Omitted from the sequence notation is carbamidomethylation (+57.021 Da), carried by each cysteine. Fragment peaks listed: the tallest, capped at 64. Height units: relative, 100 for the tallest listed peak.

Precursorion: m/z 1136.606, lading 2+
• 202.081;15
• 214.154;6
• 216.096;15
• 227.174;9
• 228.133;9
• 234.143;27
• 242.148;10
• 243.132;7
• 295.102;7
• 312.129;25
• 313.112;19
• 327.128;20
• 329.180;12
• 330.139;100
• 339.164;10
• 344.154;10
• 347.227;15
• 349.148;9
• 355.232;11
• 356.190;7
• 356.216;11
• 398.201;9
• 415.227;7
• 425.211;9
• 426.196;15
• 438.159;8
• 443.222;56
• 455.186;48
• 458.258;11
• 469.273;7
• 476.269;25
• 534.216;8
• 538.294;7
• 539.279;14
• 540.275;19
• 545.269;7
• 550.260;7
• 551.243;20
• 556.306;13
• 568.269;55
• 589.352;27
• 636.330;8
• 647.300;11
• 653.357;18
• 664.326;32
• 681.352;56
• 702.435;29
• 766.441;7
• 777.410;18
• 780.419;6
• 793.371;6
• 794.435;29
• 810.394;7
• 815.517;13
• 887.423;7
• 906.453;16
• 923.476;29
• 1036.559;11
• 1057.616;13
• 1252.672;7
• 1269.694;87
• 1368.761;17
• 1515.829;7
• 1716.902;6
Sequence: NSQLLNSFVPDNQLLIEISK
Assignment confidence: near certain, 99%
Molecular formula: C101H166N26O33
Theoretical neutral mass: 2271.2111 Da
Matched intensity: 74%
Protein's organism: Flavobacterium johnsoniae
Neutral mass: 2271.197 Da
Labelled peaks:
m/z 202.081: b2
m/z 214.154: int. QL-CO
m/z 216.096: int. SQ
m/z 227.174: int. LL
m/z 228.133: int. LN
m/z 234.143: y2
m/z 242.148: int. QL
m/z 243.132: int. IE
m/z 312.129: b3-H2O
m/z 313.112: b3-NH3
m/z 327.128: int. PDN
m/z 329.180: int. SQL
m/z 330.139: b3
m/z 347.227: y3
m/z 349.148: int. NSF
m/z 355.232: int. QLL
m/z 356.190: int. NQL
m/z 356.216: int. LIE
m/z 415.227: a4
m/z 425.211: b4-H2O
m/z 426.196: b4-NH3
m/z 443.222: b4
m/z 455.186: int. PDNQ
m/z 458.258: y4-H2O
m/z 469.273: int. QLLN
m/z 476.269: y4
m/z 538.294: b5-H2O
m/z 539.279: b5-NH3
m/z 556.306: b5
m/z 568.269: int. PDNQL
m/z 589.352: y5
m/z 681.352: int. PDNQLL
m/z 702.435: y6
m/z 815.517: y7
m/z 887.423: b8-NH3
m/z 1057.616: y9
m/z 1252.672: y11-NH3
m/z 1269.694: y11
m/z 1368.761: y12
m/z 1515.829: y13
m/z 1716.902: y15

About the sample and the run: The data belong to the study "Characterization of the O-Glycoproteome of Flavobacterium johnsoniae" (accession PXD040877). Sample organism: Flavobacterium johnsoniae UW101. The sample: strain: UW101; material: soluble fraction; extract: SDS-PAGE gel bands, trypsin digest. Digest: trypsin. The mass spectrometer was Orbitrap Fusion Lumos.